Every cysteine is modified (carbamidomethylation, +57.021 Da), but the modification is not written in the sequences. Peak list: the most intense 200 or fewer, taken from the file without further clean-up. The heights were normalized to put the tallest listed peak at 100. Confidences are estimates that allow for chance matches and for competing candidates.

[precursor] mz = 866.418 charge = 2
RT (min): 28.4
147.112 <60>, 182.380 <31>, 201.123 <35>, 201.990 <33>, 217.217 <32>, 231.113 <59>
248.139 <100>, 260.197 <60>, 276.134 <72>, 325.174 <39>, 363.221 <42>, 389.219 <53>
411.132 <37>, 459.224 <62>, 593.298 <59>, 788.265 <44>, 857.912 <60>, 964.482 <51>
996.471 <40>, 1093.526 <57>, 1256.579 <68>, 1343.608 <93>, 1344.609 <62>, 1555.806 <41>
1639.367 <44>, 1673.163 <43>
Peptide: QFISYEDKQSMDLK
Confidence in the match: confident, 99%
Share of listed intensity explained: 65%
Cleavages seen: 8 of 13
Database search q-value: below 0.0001
Protein: Chitinase ChiA (chiA, A5FB63)
Residues: 413-426
Residues the ladder does not order: Q1-F2, D7-Q9, S10-D12
Peak identities: 248.14 a2, 1343.61 y11, 276.13 b2, 1256.58 y10, 459.22 b4-NH3, 1344.61 y11 isotope, 857.91 p-NH3^2+, 147.11 y1, 260.20 y2, 593.30 y5, 1093.53 y9, 389.22 b3, 964.48 y8, 201.12 int IS

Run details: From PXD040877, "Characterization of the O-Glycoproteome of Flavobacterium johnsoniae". Species: Flavobacterium johnsoniae UW101. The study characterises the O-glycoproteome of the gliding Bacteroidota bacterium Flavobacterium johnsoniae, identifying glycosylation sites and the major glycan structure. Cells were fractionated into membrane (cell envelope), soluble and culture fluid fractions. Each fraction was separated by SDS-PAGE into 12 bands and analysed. Recorded for this sample: strain: UW101; extract: SDS-PAGE gel bands, trypsin digest. Proteins were proteolysed with trypsin. Recorded on Orbitrap Fusion Lumos.